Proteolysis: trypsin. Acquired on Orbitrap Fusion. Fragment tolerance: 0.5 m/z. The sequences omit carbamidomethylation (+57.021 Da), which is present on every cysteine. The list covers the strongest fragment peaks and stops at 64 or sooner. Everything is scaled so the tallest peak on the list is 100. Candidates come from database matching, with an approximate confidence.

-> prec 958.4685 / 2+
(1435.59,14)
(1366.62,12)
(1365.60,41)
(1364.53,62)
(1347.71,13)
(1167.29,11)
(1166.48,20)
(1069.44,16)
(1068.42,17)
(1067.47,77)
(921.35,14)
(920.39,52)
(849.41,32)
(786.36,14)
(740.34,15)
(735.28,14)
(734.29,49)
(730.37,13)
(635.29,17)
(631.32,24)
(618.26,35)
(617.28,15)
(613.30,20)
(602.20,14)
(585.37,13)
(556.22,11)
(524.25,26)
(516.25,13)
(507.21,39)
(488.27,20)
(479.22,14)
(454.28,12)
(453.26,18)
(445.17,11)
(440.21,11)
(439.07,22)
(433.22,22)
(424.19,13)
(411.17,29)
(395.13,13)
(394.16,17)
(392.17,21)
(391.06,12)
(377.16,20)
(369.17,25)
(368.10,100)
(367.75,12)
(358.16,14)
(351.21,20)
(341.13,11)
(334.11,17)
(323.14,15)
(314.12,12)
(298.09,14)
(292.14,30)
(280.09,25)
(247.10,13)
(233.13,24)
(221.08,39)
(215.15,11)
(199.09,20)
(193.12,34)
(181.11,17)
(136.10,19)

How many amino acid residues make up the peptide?
Number of residues: 17.

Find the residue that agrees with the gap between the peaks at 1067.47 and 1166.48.
With a residue mass of 99.07, valine (V) matches the gap of 99.01.

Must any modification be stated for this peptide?
Modifications to report: none.

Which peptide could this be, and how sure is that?
GYFIAPTVFADVQDNMK
Match confidence: 99%

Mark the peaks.
392.17 = y_3 +NMK, 507.21 = y_4 +D, 635.29 = y_5 +Q, 734.29 = y_6 +V, 920.39 = y_8 +AD, 1067.47 = y_9 +F, 1166.48 = y_10 +V, 1364.53 = y_12 +PT, 1435.59 = y_13 +A, 221.08 = b_2 +GY, 368.10 = b_3 +F, 617.28 = y_5-H2O, 618.26 = y_5-NH3, 631.32 = b_6-H2O, 193.12 = a_2, 453.26 = a_4, 524.25 = a_5, 849.41 = b_8 or y_7, 136.10 = immonium Y, 369.17 = b_3 M+1, 735.28 = y_6 M+1, 921.35 = y_8 M+1, 1068.42 = y_9 M+1, 1167.29 = y_10 M+1, 1365.60 = y_12 M+1

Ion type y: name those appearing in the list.
y3, y4, y5, y6, y8, y9, y10, y12 and y13.

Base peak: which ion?
mz=368.10; ion=b_3; description=the first 3 residues (GYF), charge 1+

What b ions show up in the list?
b2 and b3.

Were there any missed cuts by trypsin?
None were missed.